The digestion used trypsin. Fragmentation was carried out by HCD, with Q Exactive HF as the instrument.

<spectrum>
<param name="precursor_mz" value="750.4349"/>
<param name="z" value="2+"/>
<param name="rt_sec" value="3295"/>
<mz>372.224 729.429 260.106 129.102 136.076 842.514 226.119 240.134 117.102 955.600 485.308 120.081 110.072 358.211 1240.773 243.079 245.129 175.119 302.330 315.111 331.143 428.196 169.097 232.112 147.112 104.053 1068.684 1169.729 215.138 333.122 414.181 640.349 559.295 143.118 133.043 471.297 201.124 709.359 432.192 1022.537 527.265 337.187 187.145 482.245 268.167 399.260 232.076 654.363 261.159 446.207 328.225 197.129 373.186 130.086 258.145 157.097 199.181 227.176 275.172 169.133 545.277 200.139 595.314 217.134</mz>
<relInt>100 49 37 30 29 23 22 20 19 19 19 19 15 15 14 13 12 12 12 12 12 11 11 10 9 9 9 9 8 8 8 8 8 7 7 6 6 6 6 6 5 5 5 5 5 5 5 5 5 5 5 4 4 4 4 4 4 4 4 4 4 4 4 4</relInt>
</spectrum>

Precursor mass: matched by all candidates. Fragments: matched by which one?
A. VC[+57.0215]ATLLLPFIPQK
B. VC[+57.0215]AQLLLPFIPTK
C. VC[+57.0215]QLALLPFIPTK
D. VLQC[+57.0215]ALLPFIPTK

Answer: A

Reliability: secure
Interpreted peaks: 120.081 [immonium F] | 129.102 [y1-H2O] | 130.086 [y1-NH3] | 133.043 [immonium C(cam)] | 147.112 [y1] | 187.145 [TL-CO internal] | 197.129 [TL-H2O internal] | 199.181 [LL-CO internal] | 215.138 [TL internal] | 217.134 [PF-CO internal] | 226.119 [PQ internal] | 227.176 [LL internal] | 232.076 [C[+57.0215]A internal] | 232.112 [a2] | 245.129 [PF internal] | 258.145 [y2-NH3] | 260.106 [b2] | 261.159 [FI internal] | 275.172 [y2] | 315.111 [C[+57.0215]AT-H2O internal] | 328.225 [TLL internal] | 331.143 [b3] | 333.122 [C[+57.0215]AT internal] | 358.211 [LPF internal] | 372.224 [y3] | 399.260 [ATLL internal] | 414.181 [b4-H2O] | 432.192 [b4] | 446.207 [C[+57.0215]ATL internal] | 471.297 [LLPF internal] | 485.308 [y4] | 527.265 [b5-H2O] | 545.277 [b5] | 640.349 [b6-H2O] | 729.429 [y6] | 842.514 [y7] | 955.600 [y8] | 1068.684 [y9] | 1169.729 [y10] | 1240.773 [y11]